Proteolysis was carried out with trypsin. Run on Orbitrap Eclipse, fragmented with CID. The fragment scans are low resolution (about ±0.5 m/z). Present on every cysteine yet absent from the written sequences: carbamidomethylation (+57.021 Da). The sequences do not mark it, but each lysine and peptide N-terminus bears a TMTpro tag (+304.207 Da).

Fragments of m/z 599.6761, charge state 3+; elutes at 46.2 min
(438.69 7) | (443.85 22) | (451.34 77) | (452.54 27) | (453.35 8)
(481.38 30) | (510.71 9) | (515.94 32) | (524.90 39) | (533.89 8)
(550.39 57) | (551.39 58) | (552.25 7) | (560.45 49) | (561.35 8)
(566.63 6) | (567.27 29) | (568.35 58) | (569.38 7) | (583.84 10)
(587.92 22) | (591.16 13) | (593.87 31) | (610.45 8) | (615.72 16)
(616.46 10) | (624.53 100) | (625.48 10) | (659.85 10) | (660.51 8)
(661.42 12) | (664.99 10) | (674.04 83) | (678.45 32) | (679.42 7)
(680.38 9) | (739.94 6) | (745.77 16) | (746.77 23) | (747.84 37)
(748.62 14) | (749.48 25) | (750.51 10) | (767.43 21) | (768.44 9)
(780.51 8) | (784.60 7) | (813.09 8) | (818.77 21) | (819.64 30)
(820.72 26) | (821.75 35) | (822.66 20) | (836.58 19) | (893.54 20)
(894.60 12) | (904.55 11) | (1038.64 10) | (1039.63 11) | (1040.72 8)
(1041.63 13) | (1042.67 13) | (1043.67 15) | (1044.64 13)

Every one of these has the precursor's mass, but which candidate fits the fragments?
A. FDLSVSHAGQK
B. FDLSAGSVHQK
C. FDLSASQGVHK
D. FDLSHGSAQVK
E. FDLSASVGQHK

It's D: FDLSHGSAQVK. Compare the matched b and y ions: 8 for A, 8 for B, 9 for C, 17 for D and 9 for E.

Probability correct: 0.99
Ion assignments:
451.34,y1
481.38,b6++
515.94,y7++
524.90,b7++
550.39,y2
551.39,b8-H2O++
560.45,b8++
567.27,b2
593.87,precursor-H2O+++
624.53,b9++
661.42,y3-NH3
674.04,b10++
678.45,y3
679.42,y3 M+1
680.38,b3
749.48,y4
750.51,y4 M+1
767.43,b4
768.44,b4 M+1
836.58,y5
893.54,y6
894.60,y6 M+1
904.55,b5